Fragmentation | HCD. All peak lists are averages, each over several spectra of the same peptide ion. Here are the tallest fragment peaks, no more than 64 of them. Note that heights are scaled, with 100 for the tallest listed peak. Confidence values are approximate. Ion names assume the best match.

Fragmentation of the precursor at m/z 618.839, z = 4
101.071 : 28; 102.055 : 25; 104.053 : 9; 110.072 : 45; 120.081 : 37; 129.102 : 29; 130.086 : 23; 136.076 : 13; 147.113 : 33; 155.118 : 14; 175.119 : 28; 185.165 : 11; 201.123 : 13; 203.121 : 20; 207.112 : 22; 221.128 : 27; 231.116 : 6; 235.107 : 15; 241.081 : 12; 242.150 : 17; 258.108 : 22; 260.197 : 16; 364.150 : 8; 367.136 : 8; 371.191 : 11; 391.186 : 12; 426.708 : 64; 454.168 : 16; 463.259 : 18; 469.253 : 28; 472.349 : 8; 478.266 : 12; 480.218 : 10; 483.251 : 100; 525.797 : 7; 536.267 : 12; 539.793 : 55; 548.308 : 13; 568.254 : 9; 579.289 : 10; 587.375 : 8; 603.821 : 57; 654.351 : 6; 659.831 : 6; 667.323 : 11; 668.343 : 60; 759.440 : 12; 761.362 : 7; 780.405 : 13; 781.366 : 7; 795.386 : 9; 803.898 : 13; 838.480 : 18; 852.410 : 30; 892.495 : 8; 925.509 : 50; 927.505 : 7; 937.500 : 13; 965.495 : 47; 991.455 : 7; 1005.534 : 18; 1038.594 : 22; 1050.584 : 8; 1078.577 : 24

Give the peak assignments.
147.11: y1 | 260.20: y2 | 472.35: y4 | 587.38: y5 | 242.15: y6+++ | 838.48: y8 | 925.51: y9 | 463.26: y9++ | 1038.59: y10 | 781.37: b6 | 391.19: b6++ | 852.41: b7 | 426.71: b7++ | 965.50: b8 | 483.25: b8++ | 1078.58: b9 | 539.79: b9++ | 603.82: b10++ | 668.34: b11++ | 129.10: y1-H2O | 130.09: y1-NH3 | 659.83: b11-NH3++ | 937.50: a8 | 1050.58: a9 | 201.12: int IS | 258.11: int QE | 367.14: int GGHD | 371.19: int IQE | 101.07: imm(Q) | 102.06: imm(E) | 110.07: imm(H) | 120.08: imm(F)

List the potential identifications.
HNRPFEAIIQEVISGGHDLVLK
Confidence: 99%

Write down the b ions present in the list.
b6, b7, b8, b9, b10 and b11.